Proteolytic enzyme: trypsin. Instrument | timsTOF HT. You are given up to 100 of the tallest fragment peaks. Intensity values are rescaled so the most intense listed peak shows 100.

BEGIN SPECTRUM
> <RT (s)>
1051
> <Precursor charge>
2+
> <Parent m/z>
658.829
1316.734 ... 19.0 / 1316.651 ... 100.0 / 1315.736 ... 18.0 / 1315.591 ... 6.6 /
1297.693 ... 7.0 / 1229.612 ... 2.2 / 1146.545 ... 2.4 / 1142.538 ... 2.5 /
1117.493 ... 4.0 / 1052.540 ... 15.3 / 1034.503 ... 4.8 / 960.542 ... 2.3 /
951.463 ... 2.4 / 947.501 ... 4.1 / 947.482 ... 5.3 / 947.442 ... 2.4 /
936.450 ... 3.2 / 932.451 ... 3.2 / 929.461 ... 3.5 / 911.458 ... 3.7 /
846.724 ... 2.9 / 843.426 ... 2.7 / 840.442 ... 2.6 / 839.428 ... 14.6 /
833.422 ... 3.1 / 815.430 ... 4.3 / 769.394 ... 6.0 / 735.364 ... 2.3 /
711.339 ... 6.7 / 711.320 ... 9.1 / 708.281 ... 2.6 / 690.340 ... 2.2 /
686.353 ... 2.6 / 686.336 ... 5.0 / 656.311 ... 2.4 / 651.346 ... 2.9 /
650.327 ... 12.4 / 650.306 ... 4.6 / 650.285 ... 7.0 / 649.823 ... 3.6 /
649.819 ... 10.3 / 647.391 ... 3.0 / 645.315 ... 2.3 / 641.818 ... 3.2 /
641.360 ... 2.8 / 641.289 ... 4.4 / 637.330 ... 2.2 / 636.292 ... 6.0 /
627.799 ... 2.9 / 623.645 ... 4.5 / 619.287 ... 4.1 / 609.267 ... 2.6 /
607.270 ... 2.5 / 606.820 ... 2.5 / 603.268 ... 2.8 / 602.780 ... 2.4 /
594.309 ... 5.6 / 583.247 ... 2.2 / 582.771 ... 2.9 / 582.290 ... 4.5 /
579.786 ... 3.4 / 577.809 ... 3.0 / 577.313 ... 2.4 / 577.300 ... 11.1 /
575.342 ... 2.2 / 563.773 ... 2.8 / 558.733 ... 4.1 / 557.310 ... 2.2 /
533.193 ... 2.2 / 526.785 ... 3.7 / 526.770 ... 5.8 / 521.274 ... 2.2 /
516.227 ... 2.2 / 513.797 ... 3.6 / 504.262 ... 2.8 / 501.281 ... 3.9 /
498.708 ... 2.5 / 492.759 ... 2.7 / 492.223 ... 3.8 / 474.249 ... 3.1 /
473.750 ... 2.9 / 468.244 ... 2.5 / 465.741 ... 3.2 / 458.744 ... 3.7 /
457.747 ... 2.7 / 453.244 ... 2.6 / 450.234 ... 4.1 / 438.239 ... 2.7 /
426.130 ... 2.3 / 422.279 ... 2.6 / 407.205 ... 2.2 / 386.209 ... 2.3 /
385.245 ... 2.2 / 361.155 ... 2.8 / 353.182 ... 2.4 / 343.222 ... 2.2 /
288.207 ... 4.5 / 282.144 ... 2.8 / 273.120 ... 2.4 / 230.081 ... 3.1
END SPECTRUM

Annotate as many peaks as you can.
361.155 is b3-H2O, 450.234 is y4-H2O, 468.244 is y4, 526.770 is y9^2, 577.300 is y10^2, 582.290 is y5, 649.823 is parent-H2O^2, 650.306 is parent-NH3^2, 711.339 is y6, 735.364 is b6, 839.428 is y7, 932.451 is b8-H2O, 1052.540 is y9, 1316.651 is parent

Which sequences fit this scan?
  YTNVKENTYGK | 99%

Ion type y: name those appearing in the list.
y4, y5, y6, y7, y9 and y10.

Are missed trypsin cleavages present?
Yes; the enzyme missed 1, after K5.

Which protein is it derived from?
TonB-dependent siderophore receptor (D1632_01600, A0A3M7LGN4), residues 448 to 458.

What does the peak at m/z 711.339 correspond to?
m/z: 711.339 | Ion: y6 | Description: the last 6 residues (ENTYGK), charge 1+